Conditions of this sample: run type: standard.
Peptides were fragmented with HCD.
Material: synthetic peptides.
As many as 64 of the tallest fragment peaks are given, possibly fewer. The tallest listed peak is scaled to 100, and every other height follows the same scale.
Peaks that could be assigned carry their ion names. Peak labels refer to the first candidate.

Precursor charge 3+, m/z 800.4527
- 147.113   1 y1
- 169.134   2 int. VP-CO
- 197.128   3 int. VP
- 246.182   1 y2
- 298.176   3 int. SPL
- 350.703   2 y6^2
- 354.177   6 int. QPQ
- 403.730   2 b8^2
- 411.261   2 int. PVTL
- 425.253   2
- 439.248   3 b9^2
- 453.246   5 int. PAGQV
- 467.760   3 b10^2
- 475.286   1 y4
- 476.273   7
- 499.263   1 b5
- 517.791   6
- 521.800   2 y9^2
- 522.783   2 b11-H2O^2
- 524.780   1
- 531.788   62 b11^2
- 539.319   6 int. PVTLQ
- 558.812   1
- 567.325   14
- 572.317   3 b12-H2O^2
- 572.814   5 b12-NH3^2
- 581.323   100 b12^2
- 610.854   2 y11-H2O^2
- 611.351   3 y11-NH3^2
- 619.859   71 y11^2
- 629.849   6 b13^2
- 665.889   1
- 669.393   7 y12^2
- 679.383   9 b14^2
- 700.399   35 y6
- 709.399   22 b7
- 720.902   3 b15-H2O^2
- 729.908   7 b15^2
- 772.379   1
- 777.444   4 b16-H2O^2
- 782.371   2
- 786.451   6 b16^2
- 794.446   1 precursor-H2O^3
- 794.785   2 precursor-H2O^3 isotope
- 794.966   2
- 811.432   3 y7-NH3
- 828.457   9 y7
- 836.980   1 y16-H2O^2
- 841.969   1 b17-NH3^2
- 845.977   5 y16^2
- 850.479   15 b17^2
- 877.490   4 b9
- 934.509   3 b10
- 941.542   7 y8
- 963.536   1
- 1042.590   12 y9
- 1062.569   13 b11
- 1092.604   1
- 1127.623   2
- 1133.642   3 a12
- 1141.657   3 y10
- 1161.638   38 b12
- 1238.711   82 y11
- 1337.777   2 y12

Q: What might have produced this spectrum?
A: PRGTSPLPAGQVPVTLQPQTQVK
Probability correct: 0.99
Alternative assignments: -